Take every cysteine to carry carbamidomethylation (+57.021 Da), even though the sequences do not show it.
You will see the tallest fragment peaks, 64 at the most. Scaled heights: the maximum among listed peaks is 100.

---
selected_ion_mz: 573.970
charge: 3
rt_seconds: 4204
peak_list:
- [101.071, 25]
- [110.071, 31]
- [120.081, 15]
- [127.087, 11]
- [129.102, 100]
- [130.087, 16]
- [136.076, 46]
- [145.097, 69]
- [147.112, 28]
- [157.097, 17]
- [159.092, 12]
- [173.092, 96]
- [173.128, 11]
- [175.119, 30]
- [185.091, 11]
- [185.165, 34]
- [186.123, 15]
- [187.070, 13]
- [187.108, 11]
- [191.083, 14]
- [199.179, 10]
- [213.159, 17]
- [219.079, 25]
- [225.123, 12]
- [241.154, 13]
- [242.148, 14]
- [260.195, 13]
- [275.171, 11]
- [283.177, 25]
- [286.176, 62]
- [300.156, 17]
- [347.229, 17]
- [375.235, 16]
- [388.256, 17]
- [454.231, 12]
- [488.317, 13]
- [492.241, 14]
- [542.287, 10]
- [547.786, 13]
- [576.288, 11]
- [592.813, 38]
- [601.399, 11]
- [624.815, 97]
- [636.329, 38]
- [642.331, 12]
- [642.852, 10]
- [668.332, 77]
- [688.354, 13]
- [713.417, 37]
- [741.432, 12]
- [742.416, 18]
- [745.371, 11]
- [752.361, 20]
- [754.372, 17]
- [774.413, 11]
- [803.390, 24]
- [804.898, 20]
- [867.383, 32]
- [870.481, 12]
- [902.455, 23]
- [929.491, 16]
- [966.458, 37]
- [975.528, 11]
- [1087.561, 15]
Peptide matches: {"TALVSPGKVDLM(+15.99)TSER": "99%"}
Elemental formula: C72H126N20O26S; Calculated monoisotopic mass: 1718.8873 Da; Matched intensity: 45%; Bond coverage: 10 of 15; Protein match: G protein-regulated inducer of neurite outgrowth 1 (Gprin1, Q3UNH4); Residues: 515-530
Labelled peaks: 145.097 a2 | 173.092 b2 | 175.119 y1 | 283.177 int PGK | 286.176 b3 | 492.241 y4 | 576.288 y10++ | 592.813 y11-CH4SO++ | 624.815 y11++ | 636.329 y12-CH4SO++ | 668.332 y12++ | 752.361 y6 | 774.413 y14++ | 803.390 y7-CH4SO | 867.383 y7 | 902.455 y8-CH4SO | 966.458 y8

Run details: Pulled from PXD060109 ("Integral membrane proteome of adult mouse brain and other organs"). The material is from Mus musculus. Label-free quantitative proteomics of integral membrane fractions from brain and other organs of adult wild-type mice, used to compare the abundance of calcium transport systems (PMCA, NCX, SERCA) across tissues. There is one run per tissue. Recorded for this sample: genotype: wild type; material: forebrain; extract: integral membrane fraction (carbonate-extracted); time: adult. The digest was prepared with trypsin.